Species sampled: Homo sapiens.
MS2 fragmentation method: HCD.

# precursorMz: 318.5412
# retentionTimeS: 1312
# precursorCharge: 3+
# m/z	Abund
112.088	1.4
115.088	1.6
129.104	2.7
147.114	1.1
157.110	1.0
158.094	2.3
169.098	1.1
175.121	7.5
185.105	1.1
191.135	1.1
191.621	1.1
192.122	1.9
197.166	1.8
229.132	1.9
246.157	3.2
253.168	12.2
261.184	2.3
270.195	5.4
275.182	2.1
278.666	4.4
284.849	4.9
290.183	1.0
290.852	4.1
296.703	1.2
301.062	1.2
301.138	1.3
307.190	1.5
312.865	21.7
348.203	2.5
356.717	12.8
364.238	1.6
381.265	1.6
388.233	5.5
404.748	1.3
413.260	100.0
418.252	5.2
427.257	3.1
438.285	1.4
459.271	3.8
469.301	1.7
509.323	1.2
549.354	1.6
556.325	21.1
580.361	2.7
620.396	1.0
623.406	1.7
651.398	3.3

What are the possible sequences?
- KLRPAAAAR, very strong, 99%

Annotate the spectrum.
175.121 [y1+], 246.157 [y2+], 388.233 [y4+], 459.271 [y5+], 556.325 [y6+], 278.666 [y6++], 356.717 [y7++], 413.260 [y8++], 157.110 [y1-H2O+], 158.094 [y1-NH3+], 229.132 [y2-NH3+], 348.203 [y7-NH3++], 404.748 [y8-NH3++], 381.265 [b3-NH3+], 191.135 [b3-NH3++], 549.354 [b5-NH3+], 275.182 [b5-NH3++], 620.396 [b6-NH3+], 312.865 [prec-NH3+++], 169.098 [internal PA], 270.195 [internal LR], 438.285 [internal LRPA], 112.088 [imm R-NH3]

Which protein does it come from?
Serine/threonine-protein kinase 35 (STK35, Q8TDR2), residues 163 to 171.

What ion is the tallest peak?
The peak at m/z 413.260 comes from y8++, that is, the last 8 residues (LRPAAAAR), charge 2+.

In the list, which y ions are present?
y1, y2, y4, y5, y6, y7 and y8.

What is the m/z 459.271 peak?
m/z 459.271 = y5+; the last 5 residues (AAAAR), charge 1+.